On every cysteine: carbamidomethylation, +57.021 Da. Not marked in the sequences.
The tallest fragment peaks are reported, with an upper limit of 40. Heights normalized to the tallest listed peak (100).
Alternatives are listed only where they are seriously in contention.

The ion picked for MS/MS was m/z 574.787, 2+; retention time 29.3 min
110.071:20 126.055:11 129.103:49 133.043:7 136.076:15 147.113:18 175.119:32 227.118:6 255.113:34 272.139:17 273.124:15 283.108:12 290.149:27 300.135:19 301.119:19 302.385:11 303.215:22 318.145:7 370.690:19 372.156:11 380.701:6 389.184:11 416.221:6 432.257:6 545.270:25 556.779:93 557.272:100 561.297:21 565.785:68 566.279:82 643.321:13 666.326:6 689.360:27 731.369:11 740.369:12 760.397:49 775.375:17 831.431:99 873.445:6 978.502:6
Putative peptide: (ac)-QFAAQEEKR (confidence 0.99)
Modifications: acetylation on the N-terminus; Chemical formula: C49H77N15O17; Calculated monoisotopic mass: 1147.5622 Da; Bonds covered: 8 of 8; Protein match: STE20-like serine/threonine-protein kinase (SLK, Q9H2G2); Residues: 1107-1115; Organism: Homo sapiens; Observed mass: 1147.559 Da; Residues the ladder does not order: none
Identified fragments: [(831.431, "y7"), (566.279, "precursor-NH3²⁺"), (565.785, "precursor-H2O²⁺"), (760.397, "y6"), (175.119, "y1"), (290.149, "a2"), (689.360, "y5"), (303.215, "y2"), (561.297, "y4"), (300.135, "b2-H2O"), (301.119, "b2-NH3"), (372.156, "b3-NH3"), (389.184, "b3"), (318.145, "b2"), (380.701, "y6²⁺"), (978.502, "y8"), (416.221, "y7²⁺"), (432.257, "y3")]

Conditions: The sample originates from Homo sapiens. The sample: material: cultured breast cancer cells. Proteins were digested with trypsin. The spectra were recorded with HCD fragmentation.